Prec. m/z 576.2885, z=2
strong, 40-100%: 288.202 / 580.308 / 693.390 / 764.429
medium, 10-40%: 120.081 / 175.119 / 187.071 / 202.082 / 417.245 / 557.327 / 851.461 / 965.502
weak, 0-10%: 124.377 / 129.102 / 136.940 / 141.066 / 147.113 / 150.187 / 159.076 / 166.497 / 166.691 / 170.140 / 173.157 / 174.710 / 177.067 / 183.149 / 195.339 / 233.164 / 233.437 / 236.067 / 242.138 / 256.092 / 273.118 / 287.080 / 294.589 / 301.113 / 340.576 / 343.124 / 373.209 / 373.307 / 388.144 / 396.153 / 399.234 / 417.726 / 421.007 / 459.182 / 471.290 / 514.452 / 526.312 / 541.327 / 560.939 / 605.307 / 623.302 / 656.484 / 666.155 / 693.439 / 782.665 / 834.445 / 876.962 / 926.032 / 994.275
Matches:
- ADNSALYEIR [99%]
Elemental formula: C49H78N14O18
Calculated monoisotopic mass: 1150.5619 Da
Error: +0.5 ppm
Matched intensity: 61%
Bonds covered: 8 of 9
Protein match: Uncharacterized protein (THSYN_26020, A0A2K8UEQ0)
Location: 62-71
Taxon: Candidatus Thiodictyon
Observed mass: 1150.562 Da
Residues the ladder does not order: A1-D2
Peak annotations: 159.076: a2; 175.119: y1; 187.071: b2; 202.082: int(NS); 273.118: a3; 288.202: y2; 301.113: b3; 388.144: b4; 399.234: y3-18; 417.245: y3; 459.182: b5; 580.308: y4; 693.390: y5; 764.429: y6; 851.461: y7; 965.502: y8

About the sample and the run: Sample origin: Candidatus Thiodictyon syntrophicum str. Cad16. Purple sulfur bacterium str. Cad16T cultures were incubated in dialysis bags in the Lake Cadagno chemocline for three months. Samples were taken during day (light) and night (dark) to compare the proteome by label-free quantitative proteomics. Cell pellets lysed in sodium deoxycholate, sonicated, digested with iST kit; nanoLC C18 column, Q Exactive DDA, label-free quantification with MaxQuant. The peptides result from digestion with trypsin. Run on Q Exactive, fragmented with HCD.